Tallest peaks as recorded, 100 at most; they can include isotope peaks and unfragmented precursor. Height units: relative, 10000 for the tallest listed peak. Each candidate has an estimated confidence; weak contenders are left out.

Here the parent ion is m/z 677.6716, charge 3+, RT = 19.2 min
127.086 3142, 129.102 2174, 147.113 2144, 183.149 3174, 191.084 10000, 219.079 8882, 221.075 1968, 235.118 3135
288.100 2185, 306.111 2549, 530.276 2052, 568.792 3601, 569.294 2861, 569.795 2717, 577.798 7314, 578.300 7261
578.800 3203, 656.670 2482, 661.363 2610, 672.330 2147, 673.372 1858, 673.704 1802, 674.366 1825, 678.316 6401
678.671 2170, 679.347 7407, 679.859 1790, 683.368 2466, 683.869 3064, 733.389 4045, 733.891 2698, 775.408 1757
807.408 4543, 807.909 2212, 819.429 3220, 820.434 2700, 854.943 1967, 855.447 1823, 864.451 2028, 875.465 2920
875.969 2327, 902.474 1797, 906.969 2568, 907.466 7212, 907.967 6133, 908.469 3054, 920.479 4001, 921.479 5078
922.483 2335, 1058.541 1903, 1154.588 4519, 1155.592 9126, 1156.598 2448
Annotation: a2 at 191.084, b2 at 219.079, PH internal at 235.118, b3-18 at 288.100, b3 at 306.111, y11-18^2 at 568.792, y11-18^2+i at 569.294, y11-18^2+2i at 569.795, y11^2 at 577.798, y11^2+i at 578.300, y11^2+2i at 578.800, y6 at 661.363, y14^2 at 733.389, y14^2+i at 733.891, y8 at 819.429, y8+i at 820.434, y16-17^2 at 854.943, y16-17^2+i at 855.447, y9-18 at 902.474, y17^2 at 906.969, y9 at 920.479, y11 at 1154.588
Peptide: M[Oxidation]ASLM[Oxidation]TPIPHTSAAQTVSR
Certainty: good, 90%
Elemental formula: C84H143N25O29S2
Intensity explained: 46%
Observed mass: 2029.993 Da

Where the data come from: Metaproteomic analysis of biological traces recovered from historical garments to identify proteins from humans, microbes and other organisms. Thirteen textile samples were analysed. Recorded for this sample: material: biological traces on historical clothing; extract: SDS-PAGE single band, trypsin digest. Digestion: trypsin. Instrument used: Orbitrap Astral.